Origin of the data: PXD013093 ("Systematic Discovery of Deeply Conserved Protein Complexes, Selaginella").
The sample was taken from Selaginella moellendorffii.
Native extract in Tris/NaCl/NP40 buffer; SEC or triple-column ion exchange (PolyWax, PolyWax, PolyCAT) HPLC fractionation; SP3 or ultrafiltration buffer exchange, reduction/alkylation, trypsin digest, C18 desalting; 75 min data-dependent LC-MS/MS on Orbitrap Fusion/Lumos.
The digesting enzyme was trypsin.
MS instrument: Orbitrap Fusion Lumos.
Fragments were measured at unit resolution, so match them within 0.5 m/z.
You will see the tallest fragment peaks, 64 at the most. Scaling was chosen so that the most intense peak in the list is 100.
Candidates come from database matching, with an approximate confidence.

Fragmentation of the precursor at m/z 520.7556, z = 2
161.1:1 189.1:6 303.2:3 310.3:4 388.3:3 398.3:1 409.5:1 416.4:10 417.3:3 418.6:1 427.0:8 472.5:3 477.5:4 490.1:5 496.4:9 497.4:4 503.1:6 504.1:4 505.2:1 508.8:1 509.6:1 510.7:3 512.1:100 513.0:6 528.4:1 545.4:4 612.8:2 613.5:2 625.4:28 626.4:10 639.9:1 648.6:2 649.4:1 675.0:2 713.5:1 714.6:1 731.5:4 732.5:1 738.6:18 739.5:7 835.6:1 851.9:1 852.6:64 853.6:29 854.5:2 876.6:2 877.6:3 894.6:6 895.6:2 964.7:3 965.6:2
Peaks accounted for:
| m/z | ion |
|---|---|
| 189.1 | b2 |
| 303.2 | b3 |
| 310.3 | y2 |
| 388.3 | a4 |
| 398.3 | b4-H2O |
| 416.4 | b4 |
| 417.3 | b4 iso1 |
| 427.0 | y6^2 |
| 477.5 | y7^2 |
| 496.4 | y3 |
| 497.4 | y3 iso1 |
| 512.1 | parent-H2O^2 |
| 545.4 | b5 |
| 625.4 | y4 |
| 626.4 | y4 iso1 |
| 731.5 | b6 |
| 732.5 | b6 iso1 |
| 738.6 | y5 |
| 739.5 | y5 iso1 |
| 852.6 | y6 |
| 853.6 | y6 iso1 |
| 876.6 | b7-H2O |
| 877.6 | b7-NH3 |
| 894.6 | b7 |
| 895.6 | b7 iso1 |
What it could be:
1. STNLEWYK - 0.99
Modifications: none
Precursor error: -0.8 ppm
Explained intensity: 85%
Precursor neutral mass: 1039.497 Da